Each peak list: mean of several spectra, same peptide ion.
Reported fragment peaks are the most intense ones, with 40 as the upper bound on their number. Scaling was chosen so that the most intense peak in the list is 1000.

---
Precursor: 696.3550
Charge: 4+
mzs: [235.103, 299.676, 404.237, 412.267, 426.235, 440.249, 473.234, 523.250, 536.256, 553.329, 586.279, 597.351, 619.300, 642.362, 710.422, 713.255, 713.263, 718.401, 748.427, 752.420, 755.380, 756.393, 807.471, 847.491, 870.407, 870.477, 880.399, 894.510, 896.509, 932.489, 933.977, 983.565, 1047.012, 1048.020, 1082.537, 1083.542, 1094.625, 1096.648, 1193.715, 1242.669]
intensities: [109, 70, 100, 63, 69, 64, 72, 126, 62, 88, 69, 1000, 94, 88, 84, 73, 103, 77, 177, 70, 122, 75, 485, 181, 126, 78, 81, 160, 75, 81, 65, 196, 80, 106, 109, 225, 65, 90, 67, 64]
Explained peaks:
- y5, 597.35
- y6, 710.42
- y7, 807.47
- y7²⁺, 404.24
- y8, 894.51
- y10, 1094.63
- y17²⁺, 932.49
- y19²⁺, 1047.01
- y20²⁺, 1082.54
- b6, 619.30
- FS internal, 235.10
ID: GSLVDFANDSMGHPIFSLSPLAIHTR
Conf.: fairly confident, 90%
Chemical formula: C124H192N34O37S

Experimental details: Derived from Zea mays. Acquired with CID fragmentation.